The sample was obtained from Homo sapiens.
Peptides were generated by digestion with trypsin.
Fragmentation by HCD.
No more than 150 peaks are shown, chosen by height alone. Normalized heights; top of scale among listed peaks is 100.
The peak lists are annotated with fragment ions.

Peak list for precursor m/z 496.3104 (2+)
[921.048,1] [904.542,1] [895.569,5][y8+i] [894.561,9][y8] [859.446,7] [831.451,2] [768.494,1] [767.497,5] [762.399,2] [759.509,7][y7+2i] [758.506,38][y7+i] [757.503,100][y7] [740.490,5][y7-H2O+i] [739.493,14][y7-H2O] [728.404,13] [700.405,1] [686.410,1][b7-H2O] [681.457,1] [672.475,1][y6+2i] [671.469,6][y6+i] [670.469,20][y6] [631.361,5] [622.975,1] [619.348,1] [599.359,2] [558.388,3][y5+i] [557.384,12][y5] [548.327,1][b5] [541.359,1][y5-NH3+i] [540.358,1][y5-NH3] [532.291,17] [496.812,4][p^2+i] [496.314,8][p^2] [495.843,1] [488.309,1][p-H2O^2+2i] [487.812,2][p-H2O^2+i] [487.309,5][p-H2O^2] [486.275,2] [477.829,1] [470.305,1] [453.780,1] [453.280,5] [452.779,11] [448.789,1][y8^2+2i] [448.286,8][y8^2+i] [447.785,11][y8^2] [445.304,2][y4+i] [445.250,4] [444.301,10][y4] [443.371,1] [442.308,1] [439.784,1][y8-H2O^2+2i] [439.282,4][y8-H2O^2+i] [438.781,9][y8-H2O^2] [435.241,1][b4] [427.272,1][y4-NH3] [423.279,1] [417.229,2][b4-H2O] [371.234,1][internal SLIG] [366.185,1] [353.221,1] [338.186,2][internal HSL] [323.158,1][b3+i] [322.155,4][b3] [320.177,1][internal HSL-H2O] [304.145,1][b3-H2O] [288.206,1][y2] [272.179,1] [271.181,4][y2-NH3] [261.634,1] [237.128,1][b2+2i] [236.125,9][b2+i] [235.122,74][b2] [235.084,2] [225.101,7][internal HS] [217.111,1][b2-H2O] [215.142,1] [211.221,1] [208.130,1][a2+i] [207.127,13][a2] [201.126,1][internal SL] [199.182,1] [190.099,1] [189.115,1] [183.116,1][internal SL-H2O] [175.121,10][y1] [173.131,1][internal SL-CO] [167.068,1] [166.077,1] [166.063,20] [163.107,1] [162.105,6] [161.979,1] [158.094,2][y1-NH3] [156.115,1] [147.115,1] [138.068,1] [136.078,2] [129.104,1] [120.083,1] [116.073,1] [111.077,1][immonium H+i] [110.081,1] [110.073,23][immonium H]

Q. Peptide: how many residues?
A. 9 residues long.

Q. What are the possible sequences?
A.
* PHSLIGVIR [0.99]

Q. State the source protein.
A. Endosomal transmembrane epsin interactor 1 (ENTREP1, Q15884), residues 438 to 446.